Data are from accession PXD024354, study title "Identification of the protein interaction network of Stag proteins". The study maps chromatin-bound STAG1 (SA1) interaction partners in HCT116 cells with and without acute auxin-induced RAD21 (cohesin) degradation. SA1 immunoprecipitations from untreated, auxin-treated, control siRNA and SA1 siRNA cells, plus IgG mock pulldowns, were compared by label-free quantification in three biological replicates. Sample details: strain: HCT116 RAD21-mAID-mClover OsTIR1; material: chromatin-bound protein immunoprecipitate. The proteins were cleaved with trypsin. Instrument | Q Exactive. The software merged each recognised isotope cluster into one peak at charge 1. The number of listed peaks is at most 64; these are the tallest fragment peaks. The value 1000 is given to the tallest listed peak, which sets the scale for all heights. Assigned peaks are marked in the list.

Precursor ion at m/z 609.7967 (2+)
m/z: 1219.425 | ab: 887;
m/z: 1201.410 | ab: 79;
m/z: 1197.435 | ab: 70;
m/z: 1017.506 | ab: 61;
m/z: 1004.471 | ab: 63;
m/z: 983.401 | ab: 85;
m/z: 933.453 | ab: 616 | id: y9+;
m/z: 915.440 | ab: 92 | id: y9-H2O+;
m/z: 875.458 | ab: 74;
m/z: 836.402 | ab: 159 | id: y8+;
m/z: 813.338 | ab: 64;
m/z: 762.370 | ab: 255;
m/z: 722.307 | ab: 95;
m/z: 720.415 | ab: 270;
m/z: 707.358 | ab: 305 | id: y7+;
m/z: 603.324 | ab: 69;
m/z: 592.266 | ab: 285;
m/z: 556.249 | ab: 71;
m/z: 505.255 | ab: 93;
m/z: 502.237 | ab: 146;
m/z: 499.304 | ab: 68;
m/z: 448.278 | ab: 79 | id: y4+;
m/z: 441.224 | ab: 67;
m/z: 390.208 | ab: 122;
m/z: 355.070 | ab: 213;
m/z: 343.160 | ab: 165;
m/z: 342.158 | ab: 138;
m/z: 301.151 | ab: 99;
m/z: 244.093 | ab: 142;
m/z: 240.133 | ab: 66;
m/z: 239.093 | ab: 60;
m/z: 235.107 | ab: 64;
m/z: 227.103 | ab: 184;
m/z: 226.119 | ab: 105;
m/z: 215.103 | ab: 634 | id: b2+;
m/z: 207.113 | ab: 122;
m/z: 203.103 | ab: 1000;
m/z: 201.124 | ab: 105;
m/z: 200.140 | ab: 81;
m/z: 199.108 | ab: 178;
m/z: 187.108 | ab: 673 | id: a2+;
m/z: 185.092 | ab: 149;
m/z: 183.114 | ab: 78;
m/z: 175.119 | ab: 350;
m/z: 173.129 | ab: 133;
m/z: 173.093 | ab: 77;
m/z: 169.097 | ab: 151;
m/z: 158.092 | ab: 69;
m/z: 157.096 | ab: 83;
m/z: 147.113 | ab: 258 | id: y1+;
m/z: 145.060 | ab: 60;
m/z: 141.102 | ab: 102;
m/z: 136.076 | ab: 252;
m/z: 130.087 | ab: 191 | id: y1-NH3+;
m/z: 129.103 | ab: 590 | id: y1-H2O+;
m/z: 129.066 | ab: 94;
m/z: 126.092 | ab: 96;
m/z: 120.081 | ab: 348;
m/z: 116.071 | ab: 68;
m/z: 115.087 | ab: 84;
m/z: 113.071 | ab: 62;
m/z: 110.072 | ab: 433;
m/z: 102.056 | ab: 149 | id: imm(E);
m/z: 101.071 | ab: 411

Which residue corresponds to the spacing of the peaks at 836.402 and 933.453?
The gap comes to 97.051. The residue that fits is proline (P), residue mass 97.053.

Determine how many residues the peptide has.
It has 12 residues.

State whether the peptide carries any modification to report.
The answer is no.

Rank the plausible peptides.
DVAPESGDTTVK (secure, 99%)

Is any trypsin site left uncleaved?
None.